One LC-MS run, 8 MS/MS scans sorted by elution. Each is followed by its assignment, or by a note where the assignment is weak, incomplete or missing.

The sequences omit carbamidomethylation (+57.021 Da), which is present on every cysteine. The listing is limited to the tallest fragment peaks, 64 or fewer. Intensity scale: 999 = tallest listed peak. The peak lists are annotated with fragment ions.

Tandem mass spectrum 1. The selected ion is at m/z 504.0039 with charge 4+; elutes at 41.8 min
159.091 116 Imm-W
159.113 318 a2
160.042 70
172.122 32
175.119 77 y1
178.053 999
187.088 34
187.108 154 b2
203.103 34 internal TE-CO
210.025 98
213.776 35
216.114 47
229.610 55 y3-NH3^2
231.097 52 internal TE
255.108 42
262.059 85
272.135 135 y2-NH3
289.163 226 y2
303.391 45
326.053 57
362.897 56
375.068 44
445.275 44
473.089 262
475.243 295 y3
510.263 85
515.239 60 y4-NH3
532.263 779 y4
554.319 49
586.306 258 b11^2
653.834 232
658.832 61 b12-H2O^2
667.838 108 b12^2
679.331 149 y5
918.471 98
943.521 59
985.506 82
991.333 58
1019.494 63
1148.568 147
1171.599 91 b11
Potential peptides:
  SVTEKNLRDAGYFGWNR: 0.90
Cleavages seen: 7 of 16 | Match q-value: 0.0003 | Measured neutral mass: 2011.986 Da | Order not fixed by the main ion series: S1-V2, T3-G11

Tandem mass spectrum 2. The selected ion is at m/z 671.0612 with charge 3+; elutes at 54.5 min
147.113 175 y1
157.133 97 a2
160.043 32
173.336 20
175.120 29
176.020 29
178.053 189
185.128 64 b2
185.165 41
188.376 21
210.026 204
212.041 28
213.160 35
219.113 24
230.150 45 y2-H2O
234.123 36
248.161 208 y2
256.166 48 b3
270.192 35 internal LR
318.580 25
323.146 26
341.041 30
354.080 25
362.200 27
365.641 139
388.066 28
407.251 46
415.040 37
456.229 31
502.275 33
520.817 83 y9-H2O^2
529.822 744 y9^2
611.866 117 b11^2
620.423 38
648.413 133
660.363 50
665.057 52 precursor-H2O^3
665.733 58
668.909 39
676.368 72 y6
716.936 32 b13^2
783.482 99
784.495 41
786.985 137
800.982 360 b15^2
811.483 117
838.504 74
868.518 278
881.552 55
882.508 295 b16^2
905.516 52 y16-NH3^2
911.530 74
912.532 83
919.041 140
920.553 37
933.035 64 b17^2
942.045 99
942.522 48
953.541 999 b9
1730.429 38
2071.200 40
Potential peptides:
  ALAALRLEDLRIPPAYTK: 0.99
Cleavages seen: 9 of 17 | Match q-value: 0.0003 | Measured neutral mass: 2010.162 Da | Order not fixed by the main ion series: A1-L2, A4-D9, L10-R11, P14-A15

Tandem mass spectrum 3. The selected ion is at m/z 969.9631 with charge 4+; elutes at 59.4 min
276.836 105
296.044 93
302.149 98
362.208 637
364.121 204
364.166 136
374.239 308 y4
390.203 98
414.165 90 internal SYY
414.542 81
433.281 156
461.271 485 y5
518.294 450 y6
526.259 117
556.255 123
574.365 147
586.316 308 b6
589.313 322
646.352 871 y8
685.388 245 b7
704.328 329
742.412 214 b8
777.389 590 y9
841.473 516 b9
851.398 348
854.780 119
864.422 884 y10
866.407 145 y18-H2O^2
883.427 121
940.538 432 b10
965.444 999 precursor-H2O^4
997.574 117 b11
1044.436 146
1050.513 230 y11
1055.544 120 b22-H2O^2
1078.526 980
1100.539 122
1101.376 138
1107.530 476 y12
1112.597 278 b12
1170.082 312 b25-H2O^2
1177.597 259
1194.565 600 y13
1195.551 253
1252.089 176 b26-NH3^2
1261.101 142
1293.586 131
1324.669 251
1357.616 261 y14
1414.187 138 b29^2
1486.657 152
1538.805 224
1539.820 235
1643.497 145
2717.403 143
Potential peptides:
  KASLADVGVVGDLSNEDGNKASAASYYSGWSMGAGSGLGK: 0.90
Cleavages seen: 17 of 39 | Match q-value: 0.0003 | Measured neutral mass: 3875.823 Da | Order not fixed by the main ion series: K1-D6, L13-Y26, G33-A34, G37-K40

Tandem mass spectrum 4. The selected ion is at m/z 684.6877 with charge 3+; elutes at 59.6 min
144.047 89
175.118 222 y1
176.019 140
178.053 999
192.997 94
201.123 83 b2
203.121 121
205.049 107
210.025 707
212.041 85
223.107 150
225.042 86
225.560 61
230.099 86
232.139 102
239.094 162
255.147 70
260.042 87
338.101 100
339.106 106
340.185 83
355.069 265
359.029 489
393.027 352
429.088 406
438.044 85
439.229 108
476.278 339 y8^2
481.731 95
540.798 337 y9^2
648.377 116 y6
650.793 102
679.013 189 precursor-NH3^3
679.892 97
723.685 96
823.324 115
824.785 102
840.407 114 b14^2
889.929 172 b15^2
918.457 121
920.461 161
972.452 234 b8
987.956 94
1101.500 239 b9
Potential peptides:
  VTERELEDEFRAFGVVR: 0.90
Cleavages seen: 7 of 16 | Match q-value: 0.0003 | Measured neutral mass: 2051.041 Da | Order not fixed by the main ion series: V1-T2, E3-D8, F10-R11, A12-G14

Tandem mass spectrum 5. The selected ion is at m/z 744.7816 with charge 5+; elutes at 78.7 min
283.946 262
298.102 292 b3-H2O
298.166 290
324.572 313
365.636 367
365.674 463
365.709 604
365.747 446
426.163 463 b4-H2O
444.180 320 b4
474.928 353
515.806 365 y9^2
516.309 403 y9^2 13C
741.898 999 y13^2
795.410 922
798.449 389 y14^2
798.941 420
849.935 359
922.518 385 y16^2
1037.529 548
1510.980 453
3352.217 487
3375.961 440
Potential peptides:
  EGEQVFGVVHIFASFNDTFIHVTDLSGRETLVR: 0.60
  something unlisted: 0.40
Measured neutral mass: 3718.872 Da

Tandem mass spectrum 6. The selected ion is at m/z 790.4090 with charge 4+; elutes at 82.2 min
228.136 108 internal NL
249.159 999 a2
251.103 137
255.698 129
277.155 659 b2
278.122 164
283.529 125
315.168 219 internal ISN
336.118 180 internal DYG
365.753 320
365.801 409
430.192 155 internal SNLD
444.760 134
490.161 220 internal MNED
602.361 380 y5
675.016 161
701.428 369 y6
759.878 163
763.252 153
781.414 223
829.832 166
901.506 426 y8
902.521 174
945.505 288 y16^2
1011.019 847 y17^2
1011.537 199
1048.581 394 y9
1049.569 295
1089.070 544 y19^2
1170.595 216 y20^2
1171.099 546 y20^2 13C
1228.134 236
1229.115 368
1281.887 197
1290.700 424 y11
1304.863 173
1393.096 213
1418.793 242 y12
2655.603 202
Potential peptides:
  LYISNLDYGVMNEDIKELFAEVGELKR: 0.90
Cleavages seen: 11 of 26 | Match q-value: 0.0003 | Measured neutral mass: 3157.607 Da | Order not fixed by the main ion series: L1-Y2, I3-D7, G9-V10, N12-I15, E17-L18, A20-E21, G23-R27

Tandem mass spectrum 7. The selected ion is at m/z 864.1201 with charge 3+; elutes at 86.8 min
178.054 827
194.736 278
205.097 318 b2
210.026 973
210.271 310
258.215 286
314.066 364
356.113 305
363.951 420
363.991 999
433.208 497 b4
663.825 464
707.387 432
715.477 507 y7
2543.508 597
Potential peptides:
  GFVEEDFAKVAEYFDKAVTIALK: 0.60
  something unlisted: 0.40
Measured neutral mass: 2589.338 Da

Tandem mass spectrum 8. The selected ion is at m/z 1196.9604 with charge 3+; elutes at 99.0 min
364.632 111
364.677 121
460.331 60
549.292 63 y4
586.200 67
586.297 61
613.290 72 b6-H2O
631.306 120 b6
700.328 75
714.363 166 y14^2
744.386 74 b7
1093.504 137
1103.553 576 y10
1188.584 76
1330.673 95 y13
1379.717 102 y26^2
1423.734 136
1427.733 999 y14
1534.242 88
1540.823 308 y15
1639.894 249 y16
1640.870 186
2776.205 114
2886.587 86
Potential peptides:
  MVADTLLSDITDSVFDLIVLPGGLPGGETLKNCK: 0.90
Cleavages seen: 9 of 33 | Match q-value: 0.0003 | Protein's organism: Arabidopsis thaliana | Measured neutral mass: 3587.859 Da | Order not fixed by the main ion series: M1-L6, D9-I18, G22-L24, P25-L30, K31-K34

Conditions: The sample was taken from Arabidopsis thaliana. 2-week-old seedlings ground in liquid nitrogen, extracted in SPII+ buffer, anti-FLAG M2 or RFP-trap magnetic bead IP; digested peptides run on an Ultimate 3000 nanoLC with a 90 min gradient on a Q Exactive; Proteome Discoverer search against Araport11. Sample details: strain: Col-0; material: seedlings; time: 2 weeks old. Digestion of the proteins employed trypsin. Setup: Q Exactive, HCD.